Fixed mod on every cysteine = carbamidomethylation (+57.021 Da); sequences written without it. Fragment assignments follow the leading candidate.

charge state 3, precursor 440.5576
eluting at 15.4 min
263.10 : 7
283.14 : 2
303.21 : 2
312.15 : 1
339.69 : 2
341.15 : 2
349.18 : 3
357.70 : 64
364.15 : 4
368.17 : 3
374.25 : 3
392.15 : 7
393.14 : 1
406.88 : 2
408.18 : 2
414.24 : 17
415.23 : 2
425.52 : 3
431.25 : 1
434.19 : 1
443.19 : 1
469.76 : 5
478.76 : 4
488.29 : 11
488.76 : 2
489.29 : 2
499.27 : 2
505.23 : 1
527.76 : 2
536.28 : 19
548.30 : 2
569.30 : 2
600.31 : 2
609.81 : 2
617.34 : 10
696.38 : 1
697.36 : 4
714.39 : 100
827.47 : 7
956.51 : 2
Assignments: y(2) at 303.21 | y(3) at 374.25 | y(4) at 488.29 | y(5) at 617.34 | y(6) at 714.39 | y(6) 2+ at 357.70 | y(7) at 827.47 | y(7) 2+ at 414.24 | y(8) at 956.51 | y(8) 2+ at 478.76 | y(9) 2+ at 536.28 | y(10) 2+ at 609.81 | y(10) 3+ at 406.88 | b(3) at 364.15 | y(5)-NH3 at 600.31 | y(6)-H2O at 696.38 | y(6)-NH3 at 697.36 | y(6)-NH3 2+ at 349.18 | y(8)-H2O 2+ at 469.76 | y(9)-NH3 2+ at 527.76 | int. FD at 263.10 | int. PEN at 341.15 | int. FDE at 392.15 | int. FDEL at 505.23
Sequences that fit: {"TFDELPENAKR": "confident, 99%"}
Modified residues: none
Molecular formula: C57H90N16O20
Error: -0.6 ppm
Intensity explained: 91%
Backbone bonds with an ion: 9 of 10
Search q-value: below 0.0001
Protein match: Adenylosuccinate synthetase (purA, Q1D936)
Observed mass: 1318.651 Da
Residues the ladder does not order: K10-R11

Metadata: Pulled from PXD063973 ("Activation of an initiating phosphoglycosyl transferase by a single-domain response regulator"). This one is from Myxococcus xanthus DK 1622. Sample details: strain: DK1622 background; material: cells. The digesting enzyme was trypsin. Acquired on Orbitrap Exploris 480 with HCD.